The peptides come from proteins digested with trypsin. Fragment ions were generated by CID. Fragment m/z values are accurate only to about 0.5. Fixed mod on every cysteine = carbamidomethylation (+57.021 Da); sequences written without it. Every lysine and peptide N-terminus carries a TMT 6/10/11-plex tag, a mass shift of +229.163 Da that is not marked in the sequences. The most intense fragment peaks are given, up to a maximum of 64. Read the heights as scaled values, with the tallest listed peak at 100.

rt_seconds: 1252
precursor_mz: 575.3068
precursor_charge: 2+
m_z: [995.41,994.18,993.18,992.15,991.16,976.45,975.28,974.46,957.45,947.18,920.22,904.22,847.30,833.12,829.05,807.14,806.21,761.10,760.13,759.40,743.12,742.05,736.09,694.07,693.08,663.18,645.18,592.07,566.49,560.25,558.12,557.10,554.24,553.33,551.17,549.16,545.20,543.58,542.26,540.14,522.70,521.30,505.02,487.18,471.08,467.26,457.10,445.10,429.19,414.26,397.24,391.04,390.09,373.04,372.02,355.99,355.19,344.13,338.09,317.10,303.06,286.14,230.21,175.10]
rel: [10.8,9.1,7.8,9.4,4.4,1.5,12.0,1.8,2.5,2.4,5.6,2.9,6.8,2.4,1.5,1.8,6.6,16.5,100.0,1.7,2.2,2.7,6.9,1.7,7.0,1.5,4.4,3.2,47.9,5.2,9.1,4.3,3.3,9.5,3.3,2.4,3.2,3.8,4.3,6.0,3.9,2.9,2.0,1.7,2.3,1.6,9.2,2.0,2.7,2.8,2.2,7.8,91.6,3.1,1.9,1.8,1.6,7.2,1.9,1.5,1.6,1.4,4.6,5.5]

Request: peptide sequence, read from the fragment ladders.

Precursor (2+) at m/z 575.3068: neutral mass 1148.599 Da.

Reading the y ions from the C-terminus, with water plus a proton (19.018) as the start:
y1 175.10: +156.08 = R
y3 390.09: +214.99 = possibly N + T, or Q + S (order not shown)
y4 505.02: +114.93 = D
y5 592.07: +87.05 = S
y6 693.08: +101.01 = T
y7 806.21: +113.13 = L/I
Between the last y ion and the whole peptide (MH+): 343.40 = N with the terminal +229.16

The b-ion series, read from the N-terminus, with a start of 1.007 (one proton):
b1 344.13: +343.12 = N with the terminal +229.16
b2 457.10: +112.97 = L/I
b3 558.12: +101.02 = T
b4 645.18: +87.06 = S
b5 760.13: +114.95 = D
b6 847.30: +87.17 = S
b7 975.28: +127.98 = Q
Step from the last b ion to MH+ less water: 156.32 = R

Result: NLTSDSQR, 1148.599 Da (calculated). The mass differences alone cannot distinguish L from I.

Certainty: 99%
Labelled peaks:
y1+ 175.10
b1+ 344.13
y3-NH3+ 373.04
y3+ 390.09
y3+ isotope 391.04
a2+ 429.19
b2+ 457.10
y4+ 505.02
b3-H2O+ 540.14
b3+ 558.12
p-H2O++ 566.49
y5+ 592.07
b4+ 645.18
y6+ 693.08
y6+ isotope 694.07
b5+ 760.13
b5+ isotope 761.10
y7+ 806.21
y7+ isotope 807.14
b6+ 847.30
b7-H2O+ 957.45
b7+ 975.28
b7+ isotope 976.45